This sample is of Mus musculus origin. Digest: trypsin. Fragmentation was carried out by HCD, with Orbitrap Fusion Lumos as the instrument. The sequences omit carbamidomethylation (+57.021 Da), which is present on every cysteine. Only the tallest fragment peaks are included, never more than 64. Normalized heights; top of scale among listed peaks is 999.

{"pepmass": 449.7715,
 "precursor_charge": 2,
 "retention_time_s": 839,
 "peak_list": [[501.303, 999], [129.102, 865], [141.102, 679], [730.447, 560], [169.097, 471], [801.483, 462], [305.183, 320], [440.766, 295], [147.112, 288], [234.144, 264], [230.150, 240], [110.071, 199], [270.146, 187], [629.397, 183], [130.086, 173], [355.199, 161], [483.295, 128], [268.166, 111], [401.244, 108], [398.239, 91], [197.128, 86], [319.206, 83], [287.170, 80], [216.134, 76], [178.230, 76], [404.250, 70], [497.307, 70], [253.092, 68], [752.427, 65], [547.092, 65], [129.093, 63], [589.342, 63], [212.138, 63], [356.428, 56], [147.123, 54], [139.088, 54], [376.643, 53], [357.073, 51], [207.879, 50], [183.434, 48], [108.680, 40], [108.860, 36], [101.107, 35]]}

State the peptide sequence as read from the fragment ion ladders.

From precursor m/z 449.7715 and charge 2+, the neutral mass comes to 897.528 Da.

The y ladder begins at 19.018 (water plus a proton) and is read from the C-terminus:
y1 147.112: +128.094 = K
y2 234.144: +87.032 = S
y3 305.183: +71.039 = A
y4 404.250: +99.067 = V
y5 501.303: +97.053 = P
y6 629.397: +128.094 = K
y7 730.447: +101.050 = T
y8 801.483: +71.036 = A
Mass difference, last y ion to MH+: 97.05 = P

b series, N-terminal residue first, counted from a proton (1.007):
b2 169.097: +168.090 = a gap that fits A + P (order open)
b3 270.146: +101.049 = T
b4 398.239: +128.093 = K
b ion 752.427: +354.188 = a stretch that the mass alone does not identify
From the last b ion to the whole peptide (MH+, less water): 128.10 = K

matched_peptide = PATKPVASK; calculated_mass = 897.528 Da.

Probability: 0.99
Fragment annotation: 101.107 imm(K) | 129.102 y(1)-H2O | 130.086 y(1)-NH3 | 141.102 a(2) | 147.112 y(1) | 169.097 b(2) | 197.128 internal PV | 212.138 internal TK-H2O | 216.134 y(2)-H2O | 230.150 internal TK | 234.144 y(2) | 268.166 internal PVA | 270.146 b(3) | 287.170 y(3)-H2O | 305.183 y(3) | 355.199 internal PVAS | 398.239 b(4) | 401.244 y(8)^2 | 404.250 y(4) | 440.766 parent-H2O^2 | 483.295 y(5)-H2O | 501.303 y(5) | 629.397 y(6) | 730.447 y(7) | 752.427 b(8) | 801.483 y(8)